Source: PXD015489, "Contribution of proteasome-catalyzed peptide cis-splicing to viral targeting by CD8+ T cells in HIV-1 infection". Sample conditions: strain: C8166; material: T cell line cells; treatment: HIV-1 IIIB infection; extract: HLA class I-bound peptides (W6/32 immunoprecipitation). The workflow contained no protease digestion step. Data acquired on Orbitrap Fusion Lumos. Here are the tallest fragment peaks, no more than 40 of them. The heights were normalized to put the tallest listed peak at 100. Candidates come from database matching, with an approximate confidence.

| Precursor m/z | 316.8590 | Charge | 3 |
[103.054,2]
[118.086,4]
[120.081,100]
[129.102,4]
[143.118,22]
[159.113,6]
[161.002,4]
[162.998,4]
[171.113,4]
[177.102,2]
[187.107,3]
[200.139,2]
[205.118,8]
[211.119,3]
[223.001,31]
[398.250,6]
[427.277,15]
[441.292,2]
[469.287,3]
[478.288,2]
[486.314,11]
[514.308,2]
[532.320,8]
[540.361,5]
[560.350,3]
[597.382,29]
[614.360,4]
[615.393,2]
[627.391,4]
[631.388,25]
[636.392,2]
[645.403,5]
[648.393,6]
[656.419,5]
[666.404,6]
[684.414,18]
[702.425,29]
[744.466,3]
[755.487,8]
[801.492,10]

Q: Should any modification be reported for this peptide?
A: No.

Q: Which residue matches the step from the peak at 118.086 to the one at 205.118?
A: The interval measures 87.032 and matches serine (S), residue mass 87.032.

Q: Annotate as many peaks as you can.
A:
| m/z | ion |
|---|---|
| 120.08 | Imm-F |
| 631.39 | y6 |
| 427.28 | int. ARAK |
| 801.49 | y8 |
| 205.12 | y2 |
| 398.25 | int. GLAR |
| 118.09 | y1 |
| 614.36 | y6-NH3 |
| 187.11 | y2-H2O |
| 560.35 | y5 |
| 177.10 | a2 |

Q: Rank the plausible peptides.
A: FGLARAKSV 99%